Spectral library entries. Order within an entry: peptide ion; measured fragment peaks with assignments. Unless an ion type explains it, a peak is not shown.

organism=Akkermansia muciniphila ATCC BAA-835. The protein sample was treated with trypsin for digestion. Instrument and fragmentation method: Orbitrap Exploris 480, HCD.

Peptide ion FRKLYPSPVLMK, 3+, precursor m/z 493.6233
peak 104.053 17 immonium M
peak 120.081 28 immonium F
peak 129.102 65 y1-H2O
peak 130.086 36 y1-NH3
peak 136.076 63 immonium Y
peak 147.113 48 y1
peak 157.097 17 int. PS-CO
peak 169.134 16 int. PV-CO
peak 185.091 16 int. PS
peak 197.128 25 int. PV
peak 264.176 26 b4-H2O 2+
peak 278.154 24 y2
peak 294.183 18 y5 2+
peak 310.213 27 int. PVL
peak 354.713 19 b5 2+
peak 381.214 10 int. PSPV
peak 386.226 33 y7 2+
peak 391.238 28 y3
peak 403.240 15 b6 2+
peak 432.274 15 b3
peak 441.252 9 int. PVLM
peak 446.755 15 b7 2+
peak 487.618 16 prec-H2O 3+
peak 490.306 10 y4
peak 495.281 16 b8 2+
peak 535.809 9 b9-H2O 2+
peak 544.818 22 b9 2+
peak 587.359 100 y5
peak 601.360 11 b10 2+
peak 674.391 45 y6
peak 680.425 39 a5
peak 708.419 62 b5
peak 771.444 63 y7
peak 892.506 10 b7
Est. probability: 99%